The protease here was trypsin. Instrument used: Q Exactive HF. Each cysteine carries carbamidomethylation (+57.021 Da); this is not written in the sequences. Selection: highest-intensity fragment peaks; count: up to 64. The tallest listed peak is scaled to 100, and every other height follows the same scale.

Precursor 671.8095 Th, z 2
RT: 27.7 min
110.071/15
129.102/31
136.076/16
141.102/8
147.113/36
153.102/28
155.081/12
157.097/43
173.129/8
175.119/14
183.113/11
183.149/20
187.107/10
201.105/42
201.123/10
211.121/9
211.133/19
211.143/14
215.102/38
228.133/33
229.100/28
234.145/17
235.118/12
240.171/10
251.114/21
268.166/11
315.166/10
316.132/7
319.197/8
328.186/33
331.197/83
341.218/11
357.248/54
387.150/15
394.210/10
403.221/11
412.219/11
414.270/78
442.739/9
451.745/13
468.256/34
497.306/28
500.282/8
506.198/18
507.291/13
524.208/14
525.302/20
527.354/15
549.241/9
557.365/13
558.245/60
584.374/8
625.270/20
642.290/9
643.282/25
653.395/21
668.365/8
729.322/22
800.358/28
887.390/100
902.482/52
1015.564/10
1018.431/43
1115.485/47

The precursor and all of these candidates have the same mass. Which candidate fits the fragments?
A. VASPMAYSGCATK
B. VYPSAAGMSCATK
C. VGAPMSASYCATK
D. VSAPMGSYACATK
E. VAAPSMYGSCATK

C
b and y ions matched in the spectrum: 2 for A, 2 for B, 11 for C, 4 for D and 2 for E.

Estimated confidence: 99%
Ions assigned:
129.102 → a2
136.076 → imm(Y)
147.113 → y1
157.097 → b2
228.133 → b3
316.132 → PMS internal
319.197 → y3
549.241 → y10-H2O++
558.245 → y10++
642.290 → y5
729.322 → y6
800.358 → y7
887.390 → y8
1018.431 → y9
1115.485 → y10